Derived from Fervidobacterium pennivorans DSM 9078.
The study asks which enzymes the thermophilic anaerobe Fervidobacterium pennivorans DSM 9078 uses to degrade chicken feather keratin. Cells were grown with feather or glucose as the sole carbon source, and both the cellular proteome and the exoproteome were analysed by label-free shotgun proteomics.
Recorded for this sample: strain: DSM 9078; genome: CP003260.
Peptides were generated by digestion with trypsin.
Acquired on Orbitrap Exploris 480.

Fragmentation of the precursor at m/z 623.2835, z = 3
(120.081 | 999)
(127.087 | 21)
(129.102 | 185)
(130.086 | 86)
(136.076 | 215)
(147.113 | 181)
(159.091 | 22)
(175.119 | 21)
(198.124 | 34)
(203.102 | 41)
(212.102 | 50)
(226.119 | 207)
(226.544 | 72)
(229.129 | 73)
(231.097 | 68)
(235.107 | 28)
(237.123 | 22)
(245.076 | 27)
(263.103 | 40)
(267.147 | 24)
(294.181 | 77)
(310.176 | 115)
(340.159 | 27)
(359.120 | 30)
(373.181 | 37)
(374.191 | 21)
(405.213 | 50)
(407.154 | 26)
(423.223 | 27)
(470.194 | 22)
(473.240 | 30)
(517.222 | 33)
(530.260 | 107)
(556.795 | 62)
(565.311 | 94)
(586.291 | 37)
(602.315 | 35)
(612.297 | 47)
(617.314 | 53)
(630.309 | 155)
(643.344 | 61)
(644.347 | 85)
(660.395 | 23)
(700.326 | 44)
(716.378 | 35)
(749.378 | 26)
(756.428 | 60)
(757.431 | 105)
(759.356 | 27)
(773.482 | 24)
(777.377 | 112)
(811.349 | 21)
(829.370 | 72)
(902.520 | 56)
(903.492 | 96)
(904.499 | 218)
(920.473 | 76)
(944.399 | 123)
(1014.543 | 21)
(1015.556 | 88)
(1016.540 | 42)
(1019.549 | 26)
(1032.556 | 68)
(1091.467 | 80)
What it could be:
  KEDGSLFFDENYEFK [high]
PTMs: none | Formula: C86H118N18O29 | Monoisotopic mass: 1866.8312 Da | Precursor mass error: -1.4 ppm | Backbone bonds with an ion: 10 of 14 | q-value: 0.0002
What each peak is:
ion	m/z
Imm-F	120.081
y1-H2O	129.102
y1-NH3	130.086
Imm-Y	136.076
y1	147.113
internal FD-CO	235.107
internal ED	245.076
internal FD	263.103
y2	294.181
internal DEN	359.120
y3-H2O	405.213
internal ENY	407.154
y3	423.223
b5	517.222
y4	586.291
a6	602.315
b6-H2O	612.297
b6	630.309
y5	700.326
a7	749.378
b7	777.377
y6	829.370
y7	944.399
y8	1091.467